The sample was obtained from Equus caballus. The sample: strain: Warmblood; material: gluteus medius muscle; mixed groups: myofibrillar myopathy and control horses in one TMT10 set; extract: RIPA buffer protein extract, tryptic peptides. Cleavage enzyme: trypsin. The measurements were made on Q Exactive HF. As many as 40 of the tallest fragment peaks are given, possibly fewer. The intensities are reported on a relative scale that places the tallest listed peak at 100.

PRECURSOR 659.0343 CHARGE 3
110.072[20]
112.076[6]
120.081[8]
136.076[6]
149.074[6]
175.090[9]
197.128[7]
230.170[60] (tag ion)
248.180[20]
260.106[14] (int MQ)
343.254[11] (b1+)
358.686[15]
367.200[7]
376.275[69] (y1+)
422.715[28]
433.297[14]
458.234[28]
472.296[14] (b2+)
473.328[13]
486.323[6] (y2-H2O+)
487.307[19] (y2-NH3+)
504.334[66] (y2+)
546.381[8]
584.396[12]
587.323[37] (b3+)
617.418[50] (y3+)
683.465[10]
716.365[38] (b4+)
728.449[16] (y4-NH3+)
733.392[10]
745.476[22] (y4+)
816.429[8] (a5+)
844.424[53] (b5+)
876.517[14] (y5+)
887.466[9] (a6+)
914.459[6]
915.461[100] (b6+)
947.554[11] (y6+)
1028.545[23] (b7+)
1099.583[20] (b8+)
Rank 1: [TMT6plex]-IEDEQALAMQLQK[TMT6plex] - 99%
Modified residues: a TMT 6/10/11-plex tag on the N-terminus and a TMT 6/10/11-plex tag on K13
Chemical formula: C80[13C]8H149N19[15N]2O27S
Precursor mass error: -2.6 ppm
Protein match: Myosin-1 (MYH1, Q8MJV0)
Position in protein: 1097-1109
Precursor neutral mass: 1974.081 Da